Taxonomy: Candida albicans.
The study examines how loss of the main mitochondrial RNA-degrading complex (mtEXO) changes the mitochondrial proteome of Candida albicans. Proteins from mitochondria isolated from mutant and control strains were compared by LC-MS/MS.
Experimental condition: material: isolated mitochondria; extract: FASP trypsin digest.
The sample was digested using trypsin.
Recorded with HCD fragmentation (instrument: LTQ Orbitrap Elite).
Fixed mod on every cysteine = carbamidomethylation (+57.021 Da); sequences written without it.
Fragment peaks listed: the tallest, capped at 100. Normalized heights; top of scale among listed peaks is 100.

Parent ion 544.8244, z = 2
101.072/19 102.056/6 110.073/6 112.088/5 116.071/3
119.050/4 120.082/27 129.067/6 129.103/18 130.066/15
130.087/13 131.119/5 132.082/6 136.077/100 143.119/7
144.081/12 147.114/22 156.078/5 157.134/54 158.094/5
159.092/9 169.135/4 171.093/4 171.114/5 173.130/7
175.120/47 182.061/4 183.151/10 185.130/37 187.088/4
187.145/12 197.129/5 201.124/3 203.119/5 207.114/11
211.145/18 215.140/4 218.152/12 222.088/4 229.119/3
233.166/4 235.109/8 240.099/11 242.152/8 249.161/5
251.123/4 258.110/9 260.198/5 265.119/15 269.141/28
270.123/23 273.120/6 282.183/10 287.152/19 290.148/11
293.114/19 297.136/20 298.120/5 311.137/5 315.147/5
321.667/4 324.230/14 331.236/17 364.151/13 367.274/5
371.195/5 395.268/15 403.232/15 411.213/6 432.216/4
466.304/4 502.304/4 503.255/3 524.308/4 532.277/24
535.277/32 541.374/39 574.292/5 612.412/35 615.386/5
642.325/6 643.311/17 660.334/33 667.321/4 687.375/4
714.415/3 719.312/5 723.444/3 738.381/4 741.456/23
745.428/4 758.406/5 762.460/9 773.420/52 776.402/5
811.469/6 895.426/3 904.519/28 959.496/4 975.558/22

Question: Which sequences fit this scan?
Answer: IAYEAPLLAK
Probability correct: 99%

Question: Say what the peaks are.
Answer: E immonium (102.056) | y(1)-H2O (129.103) | y(1)-NH3 (130.087) | Y immonium (136.077) | y(1) (147.114) | a(2) (157.134) | b(2) (185.130) | y(2)-NH3 (201.124) | y(2) (218.152) | internal APL (282.183) | internal PLL (324.230) | y(3) (331.236) | internal AYE (364.151) | internal APLL (395.268) | y(5) (541.374) | y(6) (612.412) | y(7)-H2O (723.444) | y(7) (741.456) | b(7) (758.406) | y(8) (904.519) | y(9) (975.558)
Probable second peptide in the scan: QWLQEIDR, charge 2, m/z 544.28; its peaks: y(1) (175.120) | y(2) (290.148) | b(2) (315.147) | y(3) (403.232) | y(4) (532.277) | y(5) (660.334) | y(6) (773.420) | y(7) (959.496)